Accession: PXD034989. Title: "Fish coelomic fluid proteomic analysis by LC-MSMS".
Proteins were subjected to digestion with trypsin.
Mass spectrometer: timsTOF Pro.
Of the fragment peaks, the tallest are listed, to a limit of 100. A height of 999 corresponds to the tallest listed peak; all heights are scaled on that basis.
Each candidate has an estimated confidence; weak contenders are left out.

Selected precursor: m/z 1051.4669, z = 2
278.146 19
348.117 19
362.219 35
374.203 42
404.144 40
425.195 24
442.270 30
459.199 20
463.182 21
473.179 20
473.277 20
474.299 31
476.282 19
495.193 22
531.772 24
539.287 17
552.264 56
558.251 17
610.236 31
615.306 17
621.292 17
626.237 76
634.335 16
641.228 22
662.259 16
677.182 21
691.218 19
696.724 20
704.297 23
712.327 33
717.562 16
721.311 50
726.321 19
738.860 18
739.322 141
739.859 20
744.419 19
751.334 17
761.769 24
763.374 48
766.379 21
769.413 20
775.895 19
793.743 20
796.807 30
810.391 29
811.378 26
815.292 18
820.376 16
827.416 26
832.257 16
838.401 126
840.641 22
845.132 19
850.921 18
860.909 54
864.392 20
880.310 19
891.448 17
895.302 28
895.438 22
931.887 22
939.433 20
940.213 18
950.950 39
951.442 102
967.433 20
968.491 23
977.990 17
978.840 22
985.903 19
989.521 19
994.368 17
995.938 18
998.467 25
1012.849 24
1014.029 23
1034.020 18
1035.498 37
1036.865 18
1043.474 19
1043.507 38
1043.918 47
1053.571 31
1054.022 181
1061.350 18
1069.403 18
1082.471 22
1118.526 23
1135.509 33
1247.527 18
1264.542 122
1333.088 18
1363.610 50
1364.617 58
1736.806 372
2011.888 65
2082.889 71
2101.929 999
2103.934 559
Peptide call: SDYPYLVEDEQEC[Carbamidomethyl]LSVR, secure
Elemental formula: C90H136N22O34S
Calculated monoisotopic mass: 2100.9310 Da
Precursor mass error: -5.6 ppm
Protein match: Alpha-2-macroglobulin-like protein 1 (LOC113057409, A0A6P6L7T1)
Residues: 632-648
Measured neutral mass: 2100.919 Da
Matched peaks:
b3-H2O 348.117
int(PYL) 374.203
b4 463.182
int(PYLV) 473.277
y4 474.299
b5 626.237
y5 634.335
b6-H2O 721.311
y12++ 738.860
b6 739.322
y6 763.374
y13-H2O++ 811.378
y13++ 820.376
b7 838.401
y7 891.448
b8 967.433
b9 1082.471
y9 1135.509
y10-NH3 1247.527
y10 1264.542
y11 1363.610
y11 M+1 1364.617
y14 1736.806
precursor 2101.929